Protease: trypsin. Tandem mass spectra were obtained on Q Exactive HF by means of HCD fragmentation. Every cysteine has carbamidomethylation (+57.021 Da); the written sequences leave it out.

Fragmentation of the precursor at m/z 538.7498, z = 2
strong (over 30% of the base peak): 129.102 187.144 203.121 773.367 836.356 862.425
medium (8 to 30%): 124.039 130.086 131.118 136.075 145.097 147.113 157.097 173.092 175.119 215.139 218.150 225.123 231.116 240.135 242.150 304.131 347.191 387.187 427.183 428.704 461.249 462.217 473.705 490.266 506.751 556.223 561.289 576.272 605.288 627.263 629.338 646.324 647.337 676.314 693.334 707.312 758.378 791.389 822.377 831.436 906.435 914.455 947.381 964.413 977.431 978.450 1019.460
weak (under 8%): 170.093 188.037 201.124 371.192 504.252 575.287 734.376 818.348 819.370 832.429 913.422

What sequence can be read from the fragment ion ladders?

In neutral form, the 2+ precursor at m/z 538.7498 has a mass of 1075.485 Da.

y series, read from the C-terminus, starting from water plus a proton (19.018):
y1 147.113: +128.095 = K
y2 218.150: +71.037 = A
y3 347.191: +129.041 = E
y4 462.217: +115.026 = D
y5 561.289: +99.072 = V
y6 676.314: +115.025 = a gap consistent with D
y7 773.367: +97.053 = P
y9 977.431: +204.064 = a gap (could be G + M(+15.99), in either order)
Mass difference, last y ion to MH+: 99.06 = V

b series, read from the N-terminus, starting from a proton (1.007):
b? 157.097: +156.090 = a gap (could be R, or G + V, in either order)
b? 304.131: +147.034 = M(+15.99)

Between the cleavages of b 157.097 and y 977.431, by the precursor mass: 57.03 = G

From these steps alone: VGM(+15.99)P<gap 115.025>VDEAK.

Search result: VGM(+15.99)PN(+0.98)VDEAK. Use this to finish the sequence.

115.025: N(+0.98), 115.027 by calculation
The peptide's calculated mass is 1075.486 Da.

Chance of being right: 0.99
Peak assignments:
| m/z | ion |
|---|---|
| 129.102 | a2 |
| 130.086 | y1-NH3 |
| 147.113 | y1 |
| 157.097 | b2 |
| 201.124 | y2-NH3 |
| 218.150 | y2 |
| 240.135 | b3-CH4SO |
| 304.131 | b3 |
| 347.191 | y3 |
| 387.187 | y7^2 |
| 427.183 | internal PN(+0.98)VD |
| 462.217 | y4 |
| 506.751 | parent-CH4SO^2 |
| 556.223 | internal PN(+0.98)VDE |
| 561.289 | y5 |
| 627.263 | internal PN(+0.98)VDEA |
| 676.314 | y6 |
| 773.367 | y7 |
| 913.422 | y9-CH4SO |
| 977.431 | y9 |